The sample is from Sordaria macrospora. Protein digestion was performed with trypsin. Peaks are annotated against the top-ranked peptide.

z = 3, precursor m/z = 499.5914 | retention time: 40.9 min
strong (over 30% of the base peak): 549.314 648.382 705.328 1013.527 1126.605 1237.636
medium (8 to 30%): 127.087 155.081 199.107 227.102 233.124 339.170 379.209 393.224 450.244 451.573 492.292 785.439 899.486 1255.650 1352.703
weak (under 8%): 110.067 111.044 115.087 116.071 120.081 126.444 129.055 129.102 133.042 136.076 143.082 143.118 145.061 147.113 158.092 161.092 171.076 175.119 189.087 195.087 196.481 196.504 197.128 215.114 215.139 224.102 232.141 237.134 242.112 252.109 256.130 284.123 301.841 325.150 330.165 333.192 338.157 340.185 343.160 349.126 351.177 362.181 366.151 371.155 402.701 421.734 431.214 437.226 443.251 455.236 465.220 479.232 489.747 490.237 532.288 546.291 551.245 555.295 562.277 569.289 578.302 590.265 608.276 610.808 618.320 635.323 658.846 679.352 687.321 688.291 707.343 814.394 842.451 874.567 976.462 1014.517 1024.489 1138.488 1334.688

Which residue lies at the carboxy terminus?
R = arginine.

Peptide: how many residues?
Its length is 15 residues.

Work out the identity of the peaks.
175.119 y1; 232.141 y2; 379.209 y3; 492.292 y4; 549.314 y5; 648.382 y6; 785.439 y7; 393.224 y7++; 421.734 y8++; 899.486 y9; 450.244 y9++; 1013.527 y10; 1126.605 y11; 1255.650 y12; 1352.703 y13; 451.573 y13+++; 145.061 b2; 242.112 b3; 371.155 b4; 158.092 y1-NH3; 215.114 y2-NH3; 362.181 y3-NH3; 532.288 y5-NH3; 555.295 y11-NH3++; 1237.636 y12-H2O; 1334.688 y13-H2O; 224.102 b3-H2O; 343.160 a4; 127.087 internal-GP-CO; 155.081 internal-GP; 195.087 internal-GH; 199.107 internal-PE-CO; 227.102 internal-PE; 237.134 internal-HV; 252.109 internal-GGH; 284.123 internal-GPE; 340.185 internal-PEL; 351.177 internal-GGHV; 366.151 internal-NGGH; 120.081 imm F

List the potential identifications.
* SGPELNGGHVGIFGR - 99%